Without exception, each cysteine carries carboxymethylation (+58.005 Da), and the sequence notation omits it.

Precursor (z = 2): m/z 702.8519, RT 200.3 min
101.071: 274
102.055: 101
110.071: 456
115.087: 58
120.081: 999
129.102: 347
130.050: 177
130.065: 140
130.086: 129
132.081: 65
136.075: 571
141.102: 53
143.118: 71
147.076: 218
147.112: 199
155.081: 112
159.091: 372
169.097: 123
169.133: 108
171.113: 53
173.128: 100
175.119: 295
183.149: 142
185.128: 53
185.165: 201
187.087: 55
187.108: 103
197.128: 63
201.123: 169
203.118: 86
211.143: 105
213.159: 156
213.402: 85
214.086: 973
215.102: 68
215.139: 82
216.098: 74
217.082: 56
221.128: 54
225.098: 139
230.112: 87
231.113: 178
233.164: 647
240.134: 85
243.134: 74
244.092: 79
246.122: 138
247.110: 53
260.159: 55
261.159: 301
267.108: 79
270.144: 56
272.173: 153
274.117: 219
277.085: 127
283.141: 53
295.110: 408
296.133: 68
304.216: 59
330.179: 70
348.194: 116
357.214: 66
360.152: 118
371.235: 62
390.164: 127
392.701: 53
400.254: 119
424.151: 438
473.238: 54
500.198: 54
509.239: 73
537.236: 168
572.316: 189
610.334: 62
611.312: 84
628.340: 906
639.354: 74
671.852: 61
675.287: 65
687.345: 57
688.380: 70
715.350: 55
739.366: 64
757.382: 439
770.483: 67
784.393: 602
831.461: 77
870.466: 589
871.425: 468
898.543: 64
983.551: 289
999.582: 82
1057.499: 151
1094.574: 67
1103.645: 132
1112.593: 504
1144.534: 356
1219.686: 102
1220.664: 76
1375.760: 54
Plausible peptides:
#1 FLSWSPDNSPVR, almost certain
Modifications: none | Formula: C64H93N17O19 | Error: +4.2 ppm | Cleavages seen: 8 of 11 | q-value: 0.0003 | Neutral mass: 1403.689 Da | Peptide ends: one end was not made by the enzyme | Residues whose order the peaks leave open: F1-L2, N8-S9, P10-V11
Assignments:
- imm. F, 120.081
- imm. W, 159.091
- y1, 175.119
- a2, 233.164
- b2, 261.159
- b3-H2O, 330.179
- b3, 348.194
- y3, 371.235
- y7++, 392.701
- y5, 572.316
- y6, 687.345
- y7, 784.393
- y8, 871.425
- y9, 1057.499
- y10, 1144.534

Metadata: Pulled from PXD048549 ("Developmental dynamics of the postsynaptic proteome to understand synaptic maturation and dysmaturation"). Organisms in this study: Callithrix jacchus and Mus musculus. Recorded for this sample: health: normal; time: adult; extract: postsynaptic density fraction. Proteolytic enzyme: trypsin. Instrument and fragmentation method: Q Exactive HF-X, HCD.